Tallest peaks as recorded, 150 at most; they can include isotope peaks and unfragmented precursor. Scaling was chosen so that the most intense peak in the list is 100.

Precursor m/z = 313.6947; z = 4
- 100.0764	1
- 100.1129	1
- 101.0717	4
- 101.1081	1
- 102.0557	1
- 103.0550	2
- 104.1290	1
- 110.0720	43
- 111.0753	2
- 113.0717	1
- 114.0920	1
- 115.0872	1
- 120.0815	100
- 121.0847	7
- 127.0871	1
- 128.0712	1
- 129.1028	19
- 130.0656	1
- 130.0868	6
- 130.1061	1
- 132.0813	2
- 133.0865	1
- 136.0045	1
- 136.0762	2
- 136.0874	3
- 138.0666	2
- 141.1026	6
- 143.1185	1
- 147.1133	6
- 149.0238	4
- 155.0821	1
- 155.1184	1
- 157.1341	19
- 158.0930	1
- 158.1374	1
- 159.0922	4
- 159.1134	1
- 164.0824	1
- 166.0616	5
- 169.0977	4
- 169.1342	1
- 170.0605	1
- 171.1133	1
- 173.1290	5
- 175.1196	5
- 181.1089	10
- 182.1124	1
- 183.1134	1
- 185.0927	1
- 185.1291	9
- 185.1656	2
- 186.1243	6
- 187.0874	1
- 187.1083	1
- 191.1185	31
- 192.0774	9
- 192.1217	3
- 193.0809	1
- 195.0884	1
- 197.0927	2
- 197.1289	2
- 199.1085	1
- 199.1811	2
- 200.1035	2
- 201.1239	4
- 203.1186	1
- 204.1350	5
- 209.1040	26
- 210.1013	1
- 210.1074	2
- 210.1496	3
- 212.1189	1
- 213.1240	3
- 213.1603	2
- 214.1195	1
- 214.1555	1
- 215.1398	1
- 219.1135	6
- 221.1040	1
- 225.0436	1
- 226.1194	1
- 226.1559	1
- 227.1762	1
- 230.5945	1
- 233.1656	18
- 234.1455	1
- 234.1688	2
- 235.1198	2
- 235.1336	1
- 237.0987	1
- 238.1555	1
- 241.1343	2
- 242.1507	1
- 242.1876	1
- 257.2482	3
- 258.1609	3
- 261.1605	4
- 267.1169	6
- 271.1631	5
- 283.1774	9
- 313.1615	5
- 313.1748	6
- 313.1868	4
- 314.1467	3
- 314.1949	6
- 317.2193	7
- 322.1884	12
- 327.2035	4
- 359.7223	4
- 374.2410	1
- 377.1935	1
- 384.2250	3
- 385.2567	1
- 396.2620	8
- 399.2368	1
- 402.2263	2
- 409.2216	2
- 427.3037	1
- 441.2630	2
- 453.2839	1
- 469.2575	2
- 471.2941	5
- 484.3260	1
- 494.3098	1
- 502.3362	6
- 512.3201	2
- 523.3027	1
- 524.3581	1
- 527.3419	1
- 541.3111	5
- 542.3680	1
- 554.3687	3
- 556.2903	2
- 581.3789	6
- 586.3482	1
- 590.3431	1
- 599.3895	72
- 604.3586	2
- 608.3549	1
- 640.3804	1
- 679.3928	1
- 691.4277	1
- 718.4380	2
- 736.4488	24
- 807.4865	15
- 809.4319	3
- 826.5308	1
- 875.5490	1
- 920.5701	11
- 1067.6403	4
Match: LAFIAHPK(cam)LGK [75%]
Precursor neutral mass: 1250.750 Da
Interpreted peaks: imm. F = 120.0815, y5 = 599.3895, imm. H = 110.0720, internal-AF-28 = 191.1185, internal-AH = 209.1040, y6 = 736.4488, y1-18 = 129.1028, a2 = 157.1341, internal-FI-28 = 233.1656, y7 = 807.4865, internal-IAH = 322.1884, y8 = 920.5701, internal-AH-28 = 181.1089, b2 = 185.1291, internal-PK(cam) = 283.1774, internal-PK(cam)L = 396.2620, y3 = 317.2193, imm. F+i = 121.0847, y2-18 = 186.1243, y4 = 502.3362, y1-17 = 130.0868, y1 = 147.1133, internal-AF = 219.1135, y2 = 204.1350, internal-FI = 261.1605, y9 = 1067.6403, internal-AF-28+i = 192.1217, internal-FI-28+i = 234.1688, internal-AH+i = 210.1074, imm. H+i = 111.0753, internal-FIAH = 469.2575, internal-HP = 235.1198, internal-LG = 171.1133, internal-LG-28 = 143.1185, internal-PK(cam)LG = 453.2839, y3^2 = 159.1134, a2+i = 158.1374, y2-17 = 187.1083, internal-AH-28+i = 182.1124, y1-18+i = 130.1061, imm. K = 101.1081, y4-18 = 484.3260

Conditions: This one is from Mus musculus. Protease used: trypsin. These spectra were measured on Q Exactive HF. These are deconvoluted peaks, so an ion of higher charge, the precursor included, can appear at its 1+ m/z.